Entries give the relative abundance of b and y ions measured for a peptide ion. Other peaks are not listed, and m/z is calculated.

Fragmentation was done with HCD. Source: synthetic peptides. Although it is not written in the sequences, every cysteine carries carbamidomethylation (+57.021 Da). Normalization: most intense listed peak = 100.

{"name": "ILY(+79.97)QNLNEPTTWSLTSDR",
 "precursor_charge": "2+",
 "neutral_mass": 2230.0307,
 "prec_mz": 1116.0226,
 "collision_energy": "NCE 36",
 "Mz": [175.119,227.175,290.146,377.178,470.205,478.226,591.310,598.264,678.342,712.307,825.391,864.421,965.469,1066.516,1163.569,1292.612,1406.655,1519.739,1633.782],
 "rel_int": [28,28,5,12,33,20,12,13,34,15,6,21,12,3,100,21,33,12,9],
 "assignment": ["y1","b2","y2","y3","b3","y4","y5","b4","y6","b5","b6","y7","y8","y9","y10","y11","y12","y13","y14"]}

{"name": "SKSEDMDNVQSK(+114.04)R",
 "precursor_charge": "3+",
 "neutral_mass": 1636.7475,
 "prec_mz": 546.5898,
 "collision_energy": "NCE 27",
 "Mz": [175.119,216.134,316.677,366.212,417.257,423.233,432.209,454.177,503.711,504.289,546.267,547.236,603.780,632.347,678.276,711.818,731.416,793.303,845.459,907.346,960.486,1006.415],
 "rel_int": [6,11,4,9,7,2,3,10,10,54,13,14,4,100,8,16,13,18,5,49,3,12],
 "assignment": ["y1","b2","y4^2","y5^2","y2","y6^2","b4","b8^2","b9^2","y3","y8^2","b5","y9^2","y4","b6","y11^2","y5","b7","y6","b8","y7","b9"]}

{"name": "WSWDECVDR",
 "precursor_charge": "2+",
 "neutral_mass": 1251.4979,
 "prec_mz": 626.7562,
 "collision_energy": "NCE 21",
 "Mz": [175.119,274.119,275.126,290.146,389.214,397.161,460.198,490.201,533.717,549.245,575.225,678.288,704.267,793.315,963.367,979.394,1066.426,1078.393],
 "rel_int": [10,55,5,19,10,3,5,30,4,28,9,23,6,58,1,100,42,3],
 "assignment": ["y1","b2","y4^2","y2","y3","y6^2","b3","y7^2","y8^2","y4","b4","y5","b5","y6","b7","y7","y8","b8"]}

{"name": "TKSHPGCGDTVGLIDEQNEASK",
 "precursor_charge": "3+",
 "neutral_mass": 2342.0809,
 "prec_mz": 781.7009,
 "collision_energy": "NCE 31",
 "Mz": [147.113,234.145,305.182,434.225,454.241,470.701,517.243,521.225,548.267,570.759,599.269,608.315,655.812,676.326,712.354,769.867,805.369,825.367,834.388,920.396,940.394,945.431,1033.480,1041.442,1055.479,1057.476,1140.510,1146.564,1197.532,1203.585,1302.654,1310.616],
 "rel_int": [11,15,14,9,17,8,4,13,21,11,24,2,38,16,6,3,30,2,2,100,11,4,51,12,2,2,9,10,21,43,3,15],
 "assignment": ["y1","y2","y3","y4","b4","b9^2","y9^2","b10^2","y5","b11^2","b12^2","b6","b13^2","y6","b14^2","b15^2","y7","b8","b16^2","y8","b9","y18^2","y9","b10","b20^2","y20^2","b11","y10","b12","y11","y12","b13"]}

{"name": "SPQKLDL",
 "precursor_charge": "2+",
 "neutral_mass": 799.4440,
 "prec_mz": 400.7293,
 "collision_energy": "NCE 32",
 "Mz": [132.102,185.092,247.129,277.668,313.151,357.213,360.213,441.246,488.308,554.330,616.366,669.357,713.419],
 "rel_int": [26,13,11,5,3,100,2,4,20,8,20,9,7],
 "assignment": ["y1","b2","y2","b5^2","b3","y6^2","y3","b4","y4","b5","y5","b6","y6"]}

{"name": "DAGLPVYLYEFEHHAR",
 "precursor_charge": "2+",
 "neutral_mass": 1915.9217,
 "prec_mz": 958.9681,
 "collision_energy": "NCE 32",
 "Mz": [175.119,187.071,244.093,246.156,357.177,383.215,454.230,520.274,553.298,601.291,649.316,682.823,716.361,732.357,780.883,796.385,925.427,1088.491,1201.575,1364.638,1463.707,1560.759],
 "rel_int": [5,24,100,7,10,11,6,22,3,3,8,11,4,2,35,19,23,47,35,35,8,63],
 "assignment": ["y1","b2","b3","y2","b4","y3","b5","y4","b6","y9^2","y5","y10^2","b7","y11^2","y12^2","y6","y7","y8","y9","y10","y11","y12"]}

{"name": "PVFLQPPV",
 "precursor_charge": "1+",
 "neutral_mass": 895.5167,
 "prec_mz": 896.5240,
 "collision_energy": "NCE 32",
 "Mz": [197.128,215.139,312.192,344.197,457.281,585.340,682.392],
 "rel_int": [29,31,100,61,22,14,9],
 "assignment": ["b2","y2","y3","b3","b4","b5","b6"]}

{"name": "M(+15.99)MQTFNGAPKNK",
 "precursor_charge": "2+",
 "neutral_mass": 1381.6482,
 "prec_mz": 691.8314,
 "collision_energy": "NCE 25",
 "Mz": [147.113,261.156,279.083,389.251,407.142,486.303,508.189,552.793,557.341,614.362,618.314,655.258,728.405,769.301,875.473,897.359,976.521,1104.580,1235.620],
 "rel_int": [14,26,37,5,40,100,13,15,7,24,7,7,32,6,28,20,53,31,7],
 "assignment": ["y1","y2","b2","y3","b3","y4","b4","y10^2","y5","y6","y11^2","b5","y7","b6","y8","b8","y9","y10","y11"]}